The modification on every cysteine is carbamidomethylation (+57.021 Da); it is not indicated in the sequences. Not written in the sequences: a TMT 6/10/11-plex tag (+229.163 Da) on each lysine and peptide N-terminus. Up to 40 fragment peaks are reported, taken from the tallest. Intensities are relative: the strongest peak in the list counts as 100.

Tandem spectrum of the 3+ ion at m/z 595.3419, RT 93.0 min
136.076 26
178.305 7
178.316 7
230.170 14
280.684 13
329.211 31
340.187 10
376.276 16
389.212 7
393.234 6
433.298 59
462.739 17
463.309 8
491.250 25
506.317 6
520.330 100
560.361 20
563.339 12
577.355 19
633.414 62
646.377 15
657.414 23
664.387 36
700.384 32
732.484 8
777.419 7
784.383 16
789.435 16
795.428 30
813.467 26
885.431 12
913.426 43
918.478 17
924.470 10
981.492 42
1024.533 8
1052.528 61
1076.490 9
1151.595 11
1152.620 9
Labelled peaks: y1 +K (376.276), y2 +G (433.298), y3 +S (520.330), y4 +L (633.414), y5 +V (732.484), b1 +Y (393.234), b2 +L (506.317), b3 +A (577.355), b4 +S (664.387), b5 +M (795.428), b6 +E (924.470), b7 +G (981.492), b8 +A (1052.528), b9 +V (1151.595), b4-H2O (646.377), b5-H2O (777.419), a8 (1024.533), immonium Y (136.076), tag ion (230.170)
Sequences that fit:
1. YLASMEGAVLSGK, probability 99%
Calculated monoisotopic mass: 1782.9956 Da | Matched intensity: 60% | Cleavages seen: 12 of 12 | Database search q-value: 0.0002
Likely co-fragmented peptide: GLANDLPLELTGTPVPPSK/4 at m/z 595.10, with y2 (463.309), y3 (560.361), y4 (657.414), b5 (700.384), b6 (813.467)

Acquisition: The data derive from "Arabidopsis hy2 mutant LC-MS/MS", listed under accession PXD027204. The sample comes from Arabidopsis thaliana. Experimental condition: strain: Col-4; material: seedlings; genotype: wild type; medium: half-strength Murashige and Skoog, 1% sucrose, agar; fraction: 5. Proteins were proteolysed with trypsin. Spectra from Orbitrap Fusion Lumos, fragmentation method HCD.